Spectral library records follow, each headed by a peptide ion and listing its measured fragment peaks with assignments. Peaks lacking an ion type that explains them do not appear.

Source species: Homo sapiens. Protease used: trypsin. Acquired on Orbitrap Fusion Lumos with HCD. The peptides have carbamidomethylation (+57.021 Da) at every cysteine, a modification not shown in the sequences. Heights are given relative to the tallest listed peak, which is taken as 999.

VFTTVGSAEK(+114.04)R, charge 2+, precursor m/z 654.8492
(120.080,101) (F immonium)
(175.119,35) (y1)
(185.092,53) (int TT-H2O)
(203.101,24) (int TT)
(219.148,251) (a2)
(247.143,197) (b2)
(330.180,44) (b3-H2O)
(348.191,56) (b3)
(417.257,76) (y2)
(430.733,35) (y7^2)
(431.229,167) (b4-H2O)
(449.239,33) (b4)
(531.781,45) (y9^2)
(546.300,45) (y3)
(617.333,75) (y4)
(645.843,30) (parent-H2O^2)
(646.336,32) (parent-NH3^2)
(704.367,184) (y5)
(744.365,31) (y6-NH3)
(761.388,999) (y6)
(860.455,305) (y7)
(961.503,227) (y8)
(1062.550,370) (y9)
Est. probability: 0.99

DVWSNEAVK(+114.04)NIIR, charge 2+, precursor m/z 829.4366
(159.091,921) (W immonium)
(175.118,174) (y1)
(187.107,212) (a2)
(215.103,120) (b2)
(274.118,67) (int WS)
(288.202,138) (y2)
(388.159,62) (int WSN)
(401.183,146) (b3)
(401.290,84) (y3)
(488.211,109) (b4)
(515.330,322) (y4)
(517.204,79) (int WSNE)
(629.349,94) (y10^2)
(713.389,84) (y11-H2O^2)
(713.880,172) (y11-NH3^2)
(722.388,205) (y11^2)
(722.891,242) (y11^2 13C)
(731.301,116) (b6)
(757.468,579) (y5)
(802.333,74) (b7)
(820.930,121) (parent-NH3^2)
(856.539,389) (y6)
(927.575,783) (y7)
(1056.618,377) (y8)
(1153.628,123) (y9-NH3)
(1170.656,527) (y9)
(1240.669,178) (y10-NH3)
(1257.691,999) (y10)
(1443.766,153) (y11)
Est. probability: 0.99